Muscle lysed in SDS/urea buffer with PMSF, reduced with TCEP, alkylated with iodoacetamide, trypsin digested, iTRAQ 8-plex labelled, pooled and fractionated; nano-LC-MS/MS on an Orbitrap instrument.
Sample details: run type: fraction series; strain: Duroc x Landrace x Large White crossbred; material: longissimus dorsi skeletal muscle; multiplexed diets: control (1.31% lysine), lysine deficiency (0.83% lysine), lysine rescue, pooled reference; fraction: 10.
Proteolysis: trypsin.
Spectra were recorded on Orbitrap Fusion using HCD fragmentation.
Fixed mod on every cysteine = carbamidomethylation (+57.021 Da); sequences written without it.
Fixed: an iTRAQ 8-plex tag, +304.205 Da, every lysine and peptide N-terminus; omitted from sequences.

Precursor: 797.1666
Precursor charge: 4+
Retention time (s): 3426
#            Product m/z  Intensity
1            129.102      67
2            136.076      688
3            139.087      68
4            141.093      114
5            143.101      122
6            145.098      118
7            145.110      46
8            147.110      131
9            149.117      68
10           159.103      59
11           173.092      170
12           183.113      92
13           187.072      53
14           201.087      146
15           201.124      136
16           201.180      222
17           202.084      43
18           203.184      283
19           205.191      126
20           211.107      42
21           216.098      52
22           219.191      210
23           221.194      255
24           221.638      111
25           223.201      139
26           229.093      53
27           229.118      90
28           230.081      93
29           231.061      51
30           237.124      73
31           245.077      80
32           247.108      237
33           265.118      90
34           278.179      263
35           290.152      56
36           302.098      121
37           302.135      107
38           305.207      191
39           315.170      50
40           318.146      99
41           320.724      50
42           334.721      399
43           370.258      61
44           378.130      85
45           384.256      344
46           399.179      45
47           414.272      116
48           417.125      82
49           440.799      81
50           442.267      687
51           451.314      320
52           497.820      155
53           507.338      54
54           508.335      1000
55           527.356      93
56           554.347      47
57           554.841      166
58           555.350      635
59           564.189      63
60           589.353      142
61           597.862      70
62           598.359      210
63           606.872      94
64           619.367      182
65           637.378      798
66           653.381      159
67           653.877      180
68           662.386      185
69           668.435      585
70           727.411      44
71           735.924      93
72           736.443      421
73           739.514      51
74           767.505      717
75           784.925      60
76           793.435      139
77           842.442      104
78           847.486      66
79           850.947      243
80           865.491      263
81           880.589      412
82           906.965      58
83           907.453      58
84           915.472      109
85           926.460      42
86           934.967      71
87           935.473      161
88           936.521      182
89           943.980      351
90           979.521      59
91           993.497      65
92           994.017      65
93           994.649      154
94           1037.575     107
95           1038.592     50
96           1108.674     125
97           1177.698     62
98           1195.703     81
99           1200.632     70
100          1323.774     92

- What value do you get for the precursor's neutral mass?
  3184.637 Da [(m/z − 1.00728) × 4].

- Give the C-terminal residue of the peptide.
  Lysine, written K.

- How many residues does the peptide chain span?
  It contains 23 residues.

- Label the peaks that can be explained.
  451.31  y1
508.34  y2
637.38  y3
736.44  y4
865.49  y5
936.52  y6
1037.58  y7
1200.63  y8
442.27  b1
221.64  b1²⁺
555.35  b2
278.18  b2²⁺
668.44  b3
334.72  b3²⁺
767.51  b4
384.26  b4²⁺
880.59  b5
440.80  b5²⁺
497.82  b6²⁺
1108.67  b7
554.84  b7²⁺
1195.70  b8
598.36  b8²⁺
1323.77  b9
662.39  b9²⁺
735.92  b10²⁺
793.44  b11²⁺
850.95  b12²⁺
915.47  b13²⁺
943.98  b14²⁺
993.50  b15²⁺
619.37  y3-H2O
847.49  y5-H2O
1177.70  b8-H2O
589.35  b8-H2O²⁺
653.38  b9-H2O²⁺
653.88  b9-NH3²⁺
727.41  b10-NH3²⁺
784.93  b11-NH3²⁺
842.44  b12-NH3²⁺
906.97  b13-NH3²⁺
934.97  b14-H2O²⁺
935.47  b14-NH3²⁺
414.27  a1
527.36  a2
739.51  a4
145.10  internal TA-CO
173.09  internal TA
187.07  internal EG
201.09  internal AE
201.12  internal EV-CO
211.11  internal EV-H2O
216.10  internal SQ
229.09  internal NN
229.12  internal EV
231.06  internal DD
237.12  internal YT-CO
245.08  internal DE
247.11  internal YT-H2O
265.12  internal YT
302.10  internal DEG
302.14  internal TAE
378.13  internal FDD
417.13  internal DDEG
136.08  immonium Y

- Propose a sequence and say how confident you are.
  1. HILVINNSQFDDEGVYTAEVEGK	confident